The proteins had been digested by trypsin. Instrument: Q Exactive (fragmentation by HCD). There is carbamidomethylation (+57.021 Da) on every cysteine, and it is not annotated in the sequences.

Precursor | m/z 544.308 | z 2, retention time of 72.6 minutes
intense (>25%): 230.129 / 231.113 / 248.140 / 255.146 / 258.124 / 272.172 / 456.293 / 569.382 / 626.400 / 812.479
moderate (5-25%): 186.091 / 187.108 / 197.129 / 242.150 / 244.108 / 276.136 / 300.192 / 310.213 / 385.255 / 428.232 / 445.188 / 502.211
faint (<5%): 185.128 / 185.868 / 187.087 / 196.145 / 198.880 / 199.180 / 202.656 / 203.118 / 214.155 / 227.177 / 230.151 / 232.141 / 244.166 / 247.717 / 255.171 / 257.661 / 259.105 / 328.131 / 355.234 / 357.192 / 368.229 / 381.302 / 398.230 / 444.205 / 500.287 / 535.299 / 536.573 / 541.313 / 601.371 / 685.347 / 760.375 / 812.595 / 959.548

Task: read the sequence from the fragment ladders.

The precursor at m/z 544.308, charge 2+, has a neutral mass of 1086.601 Da.

y ions: C-terminus first, starting mass water plus a proton (19.018):
y2 272.172: +253.154 = a gap that may be P + R (this step gives no order)
y3 385.255: +113.083 = L/I
y4 456.293: +71.038 = A
y5 569.382: +113.089 = L/I
y6 626.400: +57.018 = G
y7 812.479: +186.079 = W
y8 959.548: +147.069 = F
Between the last y ion and the whole peptide (MH+): 128.06 = Q

Sequence with mass gaps: QFWGLAL(253.154 Da). L is written for L/I.

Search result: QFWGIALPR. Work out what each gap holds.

The gap of 253.154 is PR, calculated 253.154.
Whole peptide: calculated 1086.597 Da, measured 1086.601.

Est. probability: 0.99
Peak assignments: [(272.17, "y2"), (385.26, "y3"), (456.29, "y4"), (569.38, "y5"), (626.40, "y6"), (812.48, "y7"), (959.55, "y8"), (276.14, "b2"), (255.15, "y2-NH3"), (368.23, "y3-NH3"), (398.23, "y7-NH3 2+"), (258.12, "b2-H2O"), (259.11, "b2-NH3"), (444.21, "b3-H2O"), (445.19, "b3-NH3"), (502.21, "b4-NH3"), (685.35, "b6-H2O"), (248.14, "a2"), (535.30, "precursor-H2O 2+"), (185.13, "int(IA)"), (242.15, "int(GIA)"), (244.11, "int(WG)"), (355.23, "int(GIAL)"), (357.19, "int(WGI)"), (428.23, "int(WGIA)")]